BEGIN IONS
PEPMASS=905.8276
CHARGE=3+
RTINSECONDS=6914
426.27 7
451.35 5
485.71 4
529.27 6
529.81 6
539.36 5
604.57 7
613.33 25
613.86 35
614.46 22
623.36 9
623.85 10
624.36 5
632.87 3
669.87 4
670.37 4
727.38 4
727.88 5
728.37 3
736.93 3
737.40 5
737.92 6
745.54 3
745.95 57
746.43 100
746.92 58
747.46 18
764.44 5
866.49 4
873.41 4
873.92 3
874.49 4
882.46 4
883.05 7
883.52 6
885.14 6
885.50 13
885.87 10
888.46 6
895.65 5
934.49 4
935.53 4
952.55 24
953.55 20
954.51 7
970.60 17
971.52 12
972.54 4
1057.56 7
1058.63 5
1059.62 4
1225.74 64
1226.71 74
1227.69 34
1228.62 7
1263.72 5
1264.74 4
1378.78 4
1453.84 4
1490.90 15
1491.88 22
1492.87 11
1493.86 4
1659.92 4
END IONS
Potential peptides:
1) [TMTpro]-SVLC[Carbamidomethyl]STPTINIPASPFM[Oxidation]QK[TMTpro], 99%
Chemical formula: C108[13C]14H201N25[15N]4O35S2
Precursor error: -0.8 ppm
Explained intensity: 32%
Backbone bonds with an ion: 9 of 18
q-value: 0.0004
Source protein: Lymphokine-activated killer T-cell-originated protein kinase (PBK, Q96KB5)
Location: 19-37
Species: Homo sapiens
Precursor neutral mass: 2714.461 Da
Residues the ladder does not order: S1-L3, S5-T6, P7-I9, P12-A13, P15-Q18
Matched peaks: {"451.35": "y1", "970.60": "y5", "1057.56": "y6", "1225.74": "y8", "613.33": "y8++", "669.87": "y9++", "882.46": "y13++", "604.57": "b3", "764.44": "b4", "952.55": "b6", "1263.72": "b9", "1490.90": "b11", "745.95": "b11++", "934.49": "b6-H2O", "623.36": "b9-H2O++", "736.93": "b11-H2O++", "971.52": "y5 isotope", "1058.63": "y6 isotope", "1264.74": "b9 isotope"}

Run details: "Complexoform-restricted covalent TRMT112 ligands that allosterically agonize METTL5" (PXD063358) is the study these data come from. The sample under study is from Homo sapiens. Chemical proteomic (activity-based protein profiling) study of bicyclopyrrolidine acrylamide stereoprobes to find proteins they engage stereoselectively in human cancer cells, leading to a TRMT112 ligand that acts only in the METTL5 complex. These runs are fractions of one TMT multiplex from protein-directed ABPP in Ramos cells pretreated with non-alkyne competitors or DMSO and then with stereomatched alkyne probes. Sample conditions: strain: Ramos; material: cells; extract: streptavidin enrichment of probe-labelled proteins (protein-directed ABPP); method: TMT multiplex, MS3, Orbitrap; multiplexed conditions: DMSO or competitors FWG-1A, FWG-1B, FWG-2A, FWG-2B (50 µM, 3 h) followed by alkyne probes FWG-3A, FWG-3B, FWG-4A, FWG-4B (10 µM, 1 h); fraction: 01. The peptides result from digestion with trypsin. Dissociation method: CID. The fragment scans are low resolution (about ±0.5 m/z).